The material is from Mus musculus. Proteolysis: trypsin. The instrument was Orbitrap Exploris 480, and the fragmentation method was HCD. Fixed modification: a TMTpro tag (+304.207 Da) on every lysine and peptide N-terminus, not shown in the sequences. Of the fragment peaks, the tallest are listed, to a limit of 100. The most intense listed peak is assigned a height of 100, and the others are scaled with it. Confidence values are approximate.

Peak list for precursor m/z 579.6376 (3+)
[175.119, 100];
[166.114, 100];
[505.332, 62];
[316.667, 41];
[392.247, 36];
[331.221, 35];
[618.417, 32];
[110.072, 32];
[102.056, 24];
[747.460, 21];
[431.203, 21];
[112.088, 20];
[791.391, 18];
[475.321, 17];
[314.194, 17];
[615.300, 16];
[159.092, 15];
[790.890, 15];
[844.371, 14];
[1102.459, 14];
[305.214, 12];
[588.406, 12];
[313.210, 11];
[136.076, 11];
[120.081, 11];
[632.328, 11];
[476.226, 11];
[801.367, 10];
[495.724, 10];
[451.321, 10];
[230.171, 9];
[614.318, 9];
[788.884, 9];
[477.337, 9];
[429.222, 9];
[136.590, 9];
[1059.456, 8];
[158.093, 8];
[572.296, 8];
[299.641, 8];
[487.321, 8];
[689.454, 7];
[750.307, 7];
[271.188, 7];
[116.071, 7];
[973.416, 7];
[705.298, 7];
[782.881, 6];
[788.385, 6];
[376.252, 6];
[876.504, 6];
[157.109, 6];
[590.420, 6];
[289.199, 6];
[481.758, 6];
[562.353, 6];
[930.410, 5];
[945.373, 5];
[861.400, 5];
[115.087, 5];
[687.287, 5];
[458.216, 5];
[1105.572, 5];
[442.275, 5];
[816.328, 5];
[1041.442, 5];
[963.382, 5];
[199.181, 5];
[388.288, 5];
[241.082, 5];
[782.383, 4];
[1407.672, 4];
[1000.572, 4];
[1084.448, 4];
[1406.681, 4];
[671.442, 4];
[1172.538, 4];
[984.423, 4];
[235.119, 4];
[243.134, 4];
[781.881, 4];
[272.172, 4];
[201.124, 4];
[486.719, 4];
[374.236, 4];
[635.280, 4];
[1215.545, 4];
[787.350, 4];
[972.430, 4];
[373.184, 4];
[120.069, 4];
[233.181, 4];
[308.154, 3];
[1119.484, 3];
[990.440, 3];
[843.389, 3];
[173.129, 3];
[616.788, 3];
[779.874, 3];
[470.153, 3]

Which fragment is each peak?
175.119 y1; 331.221 y2; 166.114 y2++; 632.328 y4; 316.667 y4++; 861.400 y7; 431.203 y7++; 990.440 y8; 495.724 y8++; 1119.484 y9; 616.788 y10++; 392.247 b1; 505.332 b2; 618.417 b3; 747.460 b4; 876.504 b5; 1105.572 b8; 1406.681 b10; 157.109 y1-H2O; 158.093 y1-NH3; 313.210 y2-H2O; 314.194 y2-NH3; 429.222 y3-NH3; 614.318 y4-H2O; 615.300 y4-NH3; 308.154 y4-NH3++; 787.350 y6-NH3; 843.389 y7-H2O; 844.371 y7-NH3; 972.430 y8-H2O; 973.416 y8-NH3; 486.719 y8-H2O++; 1102.459 y9-NH3; 1215.545 y10-NH3; 487.321 b2-H2O; 477.337 a2; 590.420 a3; 243.134 internal IE; 458.216 internal WDR; 102.056 imm. E; 112.088 imm. R-NH3; 159.092 imm. W; 305.214 tag ion; 1407.672 b10 isotope

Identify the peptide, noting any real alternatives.
#1 SLIEEGGDWDRR - 99%